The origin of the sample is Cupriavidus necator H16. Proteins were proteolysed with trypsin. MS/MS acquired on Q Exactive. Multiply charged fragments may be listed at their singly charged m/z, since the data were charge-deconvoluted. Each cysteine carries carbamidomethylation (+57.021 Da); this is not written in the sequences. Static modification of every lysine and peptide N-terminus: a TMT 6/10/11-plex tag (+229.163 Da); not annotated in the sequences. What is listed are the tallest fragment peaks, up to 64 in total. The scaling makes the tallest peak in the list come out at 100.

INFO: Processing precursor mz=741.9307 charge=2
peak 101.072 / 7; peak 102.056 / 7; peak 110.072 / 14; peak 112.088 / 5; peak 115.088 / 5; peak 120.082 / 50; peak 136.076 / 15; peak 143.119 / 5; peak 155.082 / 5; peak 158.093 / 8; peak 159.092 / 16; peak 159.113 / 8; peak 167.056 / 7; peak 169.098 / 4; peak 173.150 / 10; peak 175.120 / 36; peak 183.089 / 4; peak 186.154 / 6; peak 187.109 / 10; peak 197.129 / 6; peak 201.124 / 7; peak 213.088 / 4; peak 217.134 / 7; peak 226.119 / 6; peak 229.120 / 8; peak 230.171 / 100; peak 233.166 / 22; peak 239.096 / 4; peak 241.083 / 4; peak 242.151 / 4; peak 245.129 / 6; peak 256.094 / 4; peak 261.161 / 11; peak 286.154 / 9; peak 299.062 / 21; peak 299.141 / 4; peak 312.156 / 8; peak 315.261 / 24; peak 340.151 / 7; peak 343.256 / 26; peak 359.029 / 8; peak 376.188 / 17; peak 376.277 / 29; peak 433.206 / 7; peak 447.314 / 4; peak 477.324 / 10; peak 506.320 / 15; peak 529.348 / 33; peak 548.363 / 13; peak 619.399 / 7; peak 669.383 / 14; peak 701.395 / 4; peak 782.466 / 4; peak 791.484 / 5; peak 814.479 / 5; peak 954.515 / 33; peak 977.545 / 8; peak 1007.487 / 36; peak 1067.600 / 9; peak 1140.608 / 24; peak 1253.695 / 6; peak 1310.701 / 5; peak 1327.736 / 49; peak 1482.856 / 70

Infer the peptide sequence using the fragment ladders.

The precursor, m/z 741.9307 with charge state 2+, has neutral mass 1481.847 Da.

y ions in order from the C-terminus, measured from water plus a proton (19.018):
y1 175.120: +156.102 = R
y ion 529.348: +354.228 = residues left unassigned
y ion 701.395: +172.047 = perhaps D + G (order unknown)
y ion 814.479: +113.084 = L/I
y ion 977.545: +163.066 = Y
y ion 1140.608: +163.063 = Y
From the end of the y ladder to the whole peptide (MH+): 342.25 = L/I with the terminal +229.16

b ladder, starting at 1.007 for a proton, read from the N-terminus:
b1 343.256: +342.249 = L/I with the terminal +229.16
b2 506.320: +163.064 = Y
b3 669.383: +163.063 = Y
b4 782.466: +113.083 = L/I
b6 954.515: +172.049 = perhaps D + G (order unknown)
b7 1067.600: +113.085 = L/I
Gap between the last b ion and the whole peptide (MH+, less water): 397.24 = residues left unassigned

Between the cleavages of b 1067.600 and y 175.120, by the precursor mass: 241.14 = perhaps L/I + Q (order unknown)

The steps fix LYYL<172.049>L<241.14>R, where a mass stands for residues that they leave open. Mass does not tell L from I, so L stands for either.

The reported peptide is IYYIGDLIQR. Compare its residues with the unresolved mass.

The gap of 172.049 is GD, calculated 172.048.
The gap of 241.14 is IQ, calculated 241.143.
Its calculated mass is 1481.845 Da, and the precursor gives 1481.847.

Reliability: 0.99
Ions assigned:
| m/z | ion |
|---|---|
| 101.072 | imm(Q) |
| 112.088 | imm(R-NH3) |
| 136.076 | imm(Y) |
| 158.093 | y1-NH3 |
| 175.120 | y1 |
| 230.171 | cleaved tag |
| 286.154 | y2-NH3 |
| 315.261 | a1 |
| 343.256 | b1 |
| 506.320 | b2 |
| 529.348 | y4 |
| 669.383 | b3 |
| 701.395 | y6 |
| 782.466 | b4 |
| 814.479 | y7 |
| 954.515 | b6 |
| 977.545 | y8 |
| 1067.600 | b7 |
| 1140.608 | y9 |
| 1482.856 | prec |